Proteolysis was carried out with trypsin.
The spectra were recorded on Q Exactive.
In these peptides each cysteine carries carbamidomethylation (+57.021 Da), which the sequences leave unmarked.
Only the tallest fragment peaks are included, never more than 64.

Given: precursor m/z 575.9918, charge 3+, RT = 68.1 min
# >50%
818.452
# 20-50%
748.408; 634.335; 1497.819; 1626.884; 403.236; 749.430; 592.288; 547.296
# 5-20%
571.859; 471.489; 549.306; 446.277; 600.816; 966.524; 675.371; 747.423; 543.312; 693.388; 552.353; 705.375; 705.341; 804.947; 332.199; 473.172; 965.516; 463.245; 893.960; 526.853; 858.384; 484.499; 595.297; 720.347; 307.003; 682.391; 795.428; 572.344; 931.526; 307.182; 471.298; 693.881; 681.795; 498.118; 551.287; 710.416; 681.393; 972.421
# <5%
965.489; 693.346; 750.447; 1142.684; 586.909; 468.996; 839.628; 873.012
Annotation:
592.288	y4
705.375	y5 +I
818.452	y6 +L
931.526	y7 +I
1497.819	y12
749.430	y12^2
1626.884	y13 +E
795.428	b7
804.947	y13-H2O^2
Peptide: VELENPLILICEKR
Probability: 0.90
PTMs: only the fixed ones
Chemical formula: C76H132N20O23S
Calculated mass: 1724.9495 Da
Precursor mass error: +2.4 ppm
Protein match: Mitochondrial chaperonin 60 (cpn60C, I2FKQ9)
Position in protein: 240-253
Species: Chlamydomonas reinhardtii